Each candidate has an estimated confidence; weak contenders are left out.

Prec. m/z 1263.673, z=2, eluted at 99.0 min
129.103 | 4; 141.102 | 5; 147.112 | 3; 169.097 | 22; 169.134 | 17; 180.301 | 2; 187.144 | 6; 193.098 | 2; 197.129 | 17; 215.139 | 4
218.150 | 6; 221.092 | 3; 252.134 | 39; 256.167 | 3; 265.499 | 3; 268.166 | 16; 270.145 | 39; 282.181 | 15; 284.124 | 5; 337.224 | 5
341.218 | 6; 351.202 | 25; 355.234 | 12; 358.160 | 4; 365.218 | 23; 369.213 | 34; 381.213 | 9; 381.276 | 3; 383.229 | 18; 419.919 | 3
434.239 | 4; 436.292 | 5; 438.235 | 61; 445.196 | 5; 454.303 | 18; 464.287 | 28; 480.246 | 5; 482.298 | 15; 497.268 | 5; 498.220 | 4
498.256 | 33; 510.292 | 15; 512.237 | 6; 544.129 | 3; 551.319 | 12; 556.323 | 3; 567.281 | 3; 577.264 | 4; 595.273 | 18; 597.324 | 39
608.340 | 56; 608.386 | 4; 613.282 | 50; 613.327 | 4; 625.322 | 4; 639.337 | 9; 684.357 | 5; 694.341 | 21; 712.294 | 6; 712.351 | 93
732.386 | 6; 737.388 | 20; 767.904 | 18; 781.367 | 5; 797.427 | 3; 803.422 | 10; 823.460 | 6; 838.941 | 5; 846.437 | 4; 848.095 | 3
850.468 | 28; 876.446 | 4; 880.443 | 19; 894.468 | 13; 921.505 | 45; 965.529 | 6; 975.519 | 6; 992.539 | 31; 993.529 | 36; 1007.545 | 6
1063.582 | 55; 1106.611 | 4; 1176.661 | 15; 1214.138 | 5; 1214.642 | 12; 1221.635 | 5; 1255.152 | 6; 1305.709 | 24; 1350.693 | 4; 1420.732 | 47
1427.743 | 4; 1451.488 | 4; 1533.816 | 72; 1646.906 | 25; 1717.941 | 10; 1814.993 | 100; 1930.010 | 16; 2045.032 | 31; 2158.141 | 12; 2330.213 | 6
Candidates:
1) VPATIDDPAILDEIAAALEGIGYAK, very strong
PTMs: none
Theoretical neutral mass: 2525.3265 Da
Matched intensity: 86%
Bonds covered: 24 of 24
Observed mass: 2525.331 Da
Peaks accounted for: 147.112 (y1) | 218.150 (y2) | 381.213 (y3) | 438.235 (y4) | 551.319 (y5) | 608.340 (y6) | 737.388 (y7) | 850.468 (y8) | 921.505 (y9) | 992.539 (y10) | 1063.582 (y11) | 1176.661 (y12) | 1305.709 (y13) | 1420.732 (y14) | 1533.816 (y15) | 1646.906 (y16) | 1717.941 (y17) | 1814.993 (y18) | 1930.010 (y19) | 2045.032 (y20) | 2158.141 (y21) | 2330.213 (y23) | 1214.138 (y24 2+) | 197.129 (b2) | 268.166 (b3) | 369.213 (b4) | 482.298 (b5) | 597.324 (b6) | 712.351 (b7) | 880.443 (b9) | 993.529 (b10) | 1106.611 (b11) | 1221.635 (b12) | 129.103 (y1-H2O) | 351.202 (b4-H2O) | 464.287 (b5-H2O) | 694.341 (b7-H2O) | 975.519 (b10-H2O) | 169.134 (a2) | 341.218 (a4) | 454.303 (a5) | 684.357 (a7) | 965.529 (a10) | 1255.152 (prec-NH3 2+) | 141.102 (int. PA-CO) | 169.097 (int. PA) | 187.144 (int. TI-CO) | 193.098 (int. GY-CO) | 215.139 (int. TI) | 221.092 (int. GY) | 252.134 (int. PAT-H2O) | 256.167 (int. IAA) | 270.145 (int. PAT) | 282.181 (int. PAI) | 284.124 (int. DPA) | 358.160 (int. LDE) | 383.229 (int. PATI) | 445.196 (int. TIDD) | 498.256 (int. PATID) | 510.292 (int. PAILD) | 613.282 (int. PATIDD) | 639.337 (int. PAILDE) | 1214.642 (y24 2+ isotope)

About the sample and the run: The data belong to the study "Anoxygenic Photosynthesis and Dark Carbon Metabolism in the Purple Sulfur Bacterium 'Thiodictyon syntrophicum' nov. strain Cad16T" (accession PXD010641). The specimen is from Candidatus Thiodictyon syntrophicum str. Cad16. Purple sulfur bacterium str. Cad16T cultures were incubated in dialysis bags in the Lake Cadagno chemocline for three months. Samples were taken during day (light) and night (dark) to compare the proteome by label-free quantitative proteomics. Recorded for this sample: strain: Cad16T; genome: GCA_002813775.1; material: cells from in situ dialysis bag culture; medium: autotrophic Pfennig's medium II; setting: Lake Cadagno chemocline, in situ. For digestion, trypsin was used. Peptides were fragmented with HCD and the spectra were recorded on Q Exactive.